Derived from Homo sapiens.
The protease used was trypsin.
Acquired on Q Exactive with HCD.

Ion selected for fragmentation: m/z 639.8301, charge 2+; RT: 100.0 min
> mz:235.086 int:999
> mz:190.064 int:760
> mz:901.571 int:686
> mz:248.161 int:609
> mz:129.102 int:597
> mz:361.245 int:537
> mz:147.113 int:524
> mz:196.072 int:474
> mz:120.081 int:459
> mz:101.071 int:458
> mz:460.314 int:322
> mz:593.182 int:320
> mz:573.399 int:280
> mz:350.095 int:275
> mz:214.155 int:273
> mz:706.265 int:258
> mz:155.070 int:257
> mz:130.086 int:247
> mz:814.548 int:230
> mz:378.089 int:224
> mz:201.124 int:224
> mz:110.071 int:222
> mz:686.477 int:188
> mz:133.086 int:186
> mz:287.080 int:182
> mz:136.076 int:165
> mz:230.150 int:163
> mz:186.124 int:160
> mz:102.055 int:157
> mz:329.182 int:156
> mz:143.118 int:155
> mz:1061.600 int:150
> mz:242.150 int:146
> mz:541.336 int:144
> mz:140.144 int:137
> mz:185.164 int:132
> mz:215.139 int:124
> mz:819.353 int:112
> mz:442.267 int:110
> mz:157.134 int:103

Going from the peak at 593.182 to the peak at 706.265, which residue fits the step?
The gap is 113.083, which matches leucine or isoleucine (L/I), residue mass 113.084.

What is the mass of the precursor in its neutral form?
By the relation M = (m/z − 1.00728) × 2, M is 1277.646 Da.

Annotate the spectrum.
147.11 y1 +K, 248.16 y2 +T, 361.25 y3 +L, 460.31 y4 +V, 573.40 y5 +I, 686.48 y6 +I, 814.55 y8 +GA, 901.57 y9 +S, 1061.60 y10 +C[Carbamidomethyl], 378.09 b2 +[Carbamidomethyl]-C[Carbamidomethyl]C[Carbamidomethyl], 593.18 b5 +SGA, 706.27 b6 +I, 819.35 b7 +I, 129.10 y1-H2O, 130.09 y1-NH3, 230.15 y2-H2O, 190.06 a1, 350.10 a2, 215.14 internal LT, 242.15 internal GAI, 329.18 internal SGAI

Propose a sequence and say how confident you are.
[Carbamidomethyl]-C[Carbamidomethyl]C[Carbamidomethyl]SGAIIVLTK - 90%

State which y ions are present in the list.
y1, y2, y3, y4, y5, y6, y8, y9 and y10.

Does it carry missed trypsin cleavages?
Count: 0.

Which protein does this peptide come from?
Pyruvate kinase PKM (PKM, P14618), residues 423 to 433.

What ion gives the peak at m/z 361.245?
Identity of m/z 361.245: y3 - the last 3 residues (LTK), charge 1+.